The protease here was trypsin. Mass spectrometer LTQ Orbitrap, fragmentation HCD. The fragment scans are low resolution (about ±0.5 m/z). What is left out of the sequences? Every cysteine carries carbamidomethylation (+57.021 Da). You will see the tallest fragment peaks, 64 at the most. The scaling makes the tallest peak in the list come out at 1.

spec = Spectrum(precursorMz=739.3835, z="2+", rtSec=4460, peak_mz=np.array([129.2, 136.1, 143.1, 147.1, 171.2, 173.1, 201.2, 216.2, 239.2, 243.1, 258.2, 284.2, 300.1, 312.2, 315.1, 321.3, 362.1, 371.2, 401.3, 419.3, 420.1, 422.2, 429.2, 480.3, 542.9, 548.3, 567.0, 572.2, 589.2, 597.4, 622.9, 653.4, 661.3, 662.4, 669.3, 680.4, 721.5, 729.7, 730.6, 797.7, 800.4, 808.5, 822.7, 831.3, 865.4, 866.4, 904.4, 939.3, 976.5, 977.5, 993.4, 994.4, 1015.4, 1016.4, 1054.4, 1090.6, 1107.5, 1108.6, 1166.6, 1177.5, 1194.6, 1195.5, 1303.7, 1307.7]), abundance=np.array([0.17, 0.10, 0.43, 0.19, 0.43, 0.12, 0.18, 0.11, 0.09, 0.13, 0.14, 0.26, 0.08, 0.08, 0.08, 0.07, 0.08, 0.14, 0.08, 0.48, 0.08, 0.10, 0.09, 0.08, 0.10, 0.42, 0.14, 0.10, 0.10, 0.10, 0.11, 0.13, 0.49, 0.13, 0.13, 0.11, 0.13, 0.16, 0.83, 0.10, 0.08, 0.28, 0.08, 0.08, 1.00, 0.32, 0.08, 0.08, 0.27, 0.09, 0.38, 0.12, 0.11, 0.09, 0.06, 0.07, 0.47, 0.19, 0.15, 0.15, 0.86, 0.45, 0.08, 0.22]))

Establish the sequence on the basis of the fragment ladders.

The precursor is at m/z 739.3835, its charge is 2+, and its neutral mass is 1476.752 Da.

Reading from the C-terminal end, the y series starts at water plus a proton (19.018):
y1 147.1: +128.1 = K/Q
y3 362.1: +215.0 = a mass that would fit K/Q + S, or N + T
y4 419.3: +57.2 = G
y5 548.3: +129.0 = E
y6 661.3: +113.0 = L/I
y7 808.5: +147.2 = F
y8 865.4: +56.9 = G
y9 993.4: +128.0 = K/Q
y10 1107.5: +114.1 = N
y11 1194.6: +87.1 = S
y12 1307.7: +113.1 = L/I
From the end of the y ladder to the whole peptide (MH+): 170.1 = a mass that would fit A + V, or G + L/I

Take a proton (1.007) as the start and read the b series from the N-terminus:
b2 171.2: +170.2 = a mass that would fit A + V, or G + L/I
b3 284.2: +113.0 = L/I
b4 371.2: +87.0 = S

Sequence with mass gaps: <170.2>LSN(K/Q)GFLEG<215.0>(K/Q). Mass does not tell L from I, so L stands for either.

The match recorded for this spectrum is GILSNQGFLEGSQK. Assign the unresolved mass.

The gap of 170.2 is GI, calculated 170.106.
The gap of 215.0 is SQ, calculated 215.091.
Its calculated mass is 1476.757 Da, and the precursor gives 1476.752.

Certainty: very high
Ion assignments: 129.2 [y1-H2O], 143.1 [a2], 147.1 [y1], 171.2 [b2], 258.2 [y2-NH3], 284.2 [b3], 362.1 [y3], 371.2 [b4], 401.3 [y4-H2O], 419.3 [y4], 420.1 [y4 M+1], 548.3 [y5], 661.3 [y6], 662.4 [y6 M+1], 730.6 [precursor-H2O^2+], 800.4 [b8-NH3], 808.5 [y7], 865.4 [y8], 866.4 [y8 M+1], 976.5 [y9-NH3], 977.5 [y9-NH3 M+1], 993.4 [y9], 994.4 [y9 M+1], 1090.6 [y10-NH3], 1107.5 [y10], 1108.6 [y10 M+1], 1177.5 [y11-NH3], 1194.6 [y11], 1195.5 [y11 M+1], 1303.7 [a13], 1307.7 [y12]